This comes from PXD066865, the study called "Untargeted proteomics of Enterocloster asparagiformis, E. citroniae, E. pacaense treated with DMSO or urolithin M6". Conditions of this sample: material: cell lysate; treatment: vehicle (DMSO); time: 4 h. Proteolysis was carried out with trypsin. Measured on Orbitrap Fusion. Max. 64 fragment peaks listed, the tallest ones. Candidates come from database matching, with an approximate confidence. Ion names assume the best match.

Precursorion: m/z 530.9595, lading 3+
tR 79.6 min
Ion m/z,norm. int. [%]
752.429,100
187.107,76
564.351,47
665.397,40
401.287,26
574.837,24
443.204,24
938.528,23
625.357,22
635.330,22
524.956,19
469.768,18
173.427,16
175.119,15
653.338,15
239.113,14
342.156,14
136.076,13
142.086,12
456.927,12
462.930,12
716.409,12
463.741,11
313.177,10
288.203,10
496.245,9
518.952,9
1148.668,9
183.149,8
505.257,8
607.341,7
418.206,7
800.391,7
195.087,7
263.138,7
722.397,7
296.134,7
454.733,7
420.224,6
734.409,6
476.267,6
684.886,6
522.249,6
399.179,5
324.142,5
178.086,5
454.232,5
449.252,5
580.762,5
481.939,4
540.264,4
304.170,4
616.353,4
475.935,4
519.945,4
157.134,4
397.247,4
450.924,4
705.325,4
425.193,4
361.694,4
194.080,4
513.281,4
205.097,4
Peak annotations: imm. Y = 136.076, y1+ = 175.119, internal GH = 195.087, b2+ = 205.097, internal HT = 239.113, y2+ = 288.203, internal GHT = 296.134, b3-H2O+ = 324.142, b3+ = 342.156, internal PIK[Carboxymethyl] = 397.247, y3+ = 401.287, b7++ = 420.224, b4-H2O+ = 425.193, b4+ = 443.204, internal HTPI = 449.252, b8-H2O++ = 454.733, y11+++ = 462.930, b8++ = 463.741, y7++ = 469.768, y12+++ = 481.939, b9-H2O++ = 505.257, b5-H2O+ = 522.249, p-H2O+++ = 524.956, y4+ = 564.351, y9++ = 574.837, y10-H2O++ = 616.353, y10++ = 625.357, b6-H2O+ = 635.330, b6+ = 653.338, y5+ = 665.397, y11-H2O++ = 684.886, y12++ = 722.397, y6+ = 752.429, y7+ = 938.528, y9+ = 1148.668
Suggested sequence: FGHTPIK[Carboxymethyl]STYLIR (prob. 0.75)
Precursor neutral mass: 1589.857 Da